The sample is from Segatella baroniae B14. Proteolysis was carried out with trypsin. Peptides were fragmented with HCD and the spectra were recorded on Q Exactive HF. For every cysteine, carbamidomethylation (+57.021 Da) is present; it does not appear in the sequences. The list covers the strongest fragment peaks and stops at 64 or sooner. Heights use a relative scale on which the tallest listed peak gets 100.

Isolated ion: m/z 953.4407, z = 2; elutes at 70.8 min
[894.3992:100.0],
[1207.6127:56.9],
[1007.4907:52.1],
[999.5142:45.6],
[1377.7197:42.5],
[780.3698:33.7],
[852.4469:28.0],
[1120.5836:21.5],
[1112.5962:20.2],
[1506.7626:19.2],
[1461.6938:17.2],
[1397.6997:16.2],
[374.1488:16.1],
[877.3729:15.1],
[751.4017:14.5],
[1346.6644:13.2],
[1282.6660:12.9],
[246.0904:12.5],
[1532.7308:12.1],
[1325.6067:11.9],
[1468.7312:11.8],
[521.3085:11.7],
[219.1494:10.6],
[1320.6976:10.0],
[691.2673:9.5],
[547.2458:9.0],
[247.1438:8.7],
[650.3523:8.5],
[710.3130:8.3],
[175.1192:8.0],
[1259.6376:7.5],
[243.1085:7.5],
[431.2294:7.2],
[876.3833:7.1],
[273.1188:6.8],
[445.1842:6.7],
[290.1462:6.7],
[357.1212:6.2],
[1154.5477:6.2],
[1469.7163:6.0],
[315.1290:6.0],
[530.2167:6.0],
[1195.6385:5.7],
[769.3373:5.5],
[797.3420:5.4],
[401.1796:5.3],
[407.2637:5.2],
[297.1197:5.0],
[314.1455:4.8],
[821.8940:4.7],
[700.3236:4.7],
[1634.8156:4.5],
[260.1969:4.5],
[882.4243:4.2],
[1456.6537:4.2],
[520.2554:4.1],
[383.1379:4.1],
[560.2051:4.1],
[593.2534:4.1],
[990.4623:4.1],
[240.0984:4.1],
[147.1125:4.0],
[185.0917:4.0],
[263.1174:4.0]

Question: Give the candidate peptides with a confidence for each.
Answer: MNQADSM(ox)IFTTENFLK [firm]

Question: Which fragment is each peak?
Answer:
* 147.1125 = y(1)
* 260.1969 = y(2)
* 407.2637 = y(3)
* 521.3085 = y(4)
* 650.3523 = y(5)
* 751.4017 = y(6)
* 852.4469 = y(7)
* 999.5142 = y(8)
* 1112.5962 = y(9)
* 1259.6376 = y(10)
* 1346.6644 = y(11)
* 1461.6938 = y(12)
* 1532.7308 = y(13)
* 246.0904 = b(2)
* 374.1488 = b(3)
* 445.1842 = b(4)
* 1195.6385 = y(10)-CH4SO
* 1282.6660 = y(11)-CH4SO
* 1397.6997 = y(12)-CH4SO
* 1468.7312 = y(13)-CH4SO
* 821.8940 = y(14)-H2O^2
* 357.1212 = b(3)-NH3
* 314.1455 = int. NQA
* 315.1290 = int. QAD
Probably mixed in: SGQQEGLSIINPYMVDR, 2+, precursor 953.97. Ions: y(1) 175.1192, b(3) 273.1188, y(2) 290.1462, b(4) 401.1796, y(4) 520.2554, b(5) 530.2167, b(7) 700.3236, y(6) 780.3698, y(8) 1007.4907, y(9) 1120.5836, y(10) 1207.6127, y(11) 1320.6976, y(12) 1377.7197, y(13) 1506.7626, y(14) 1634.8156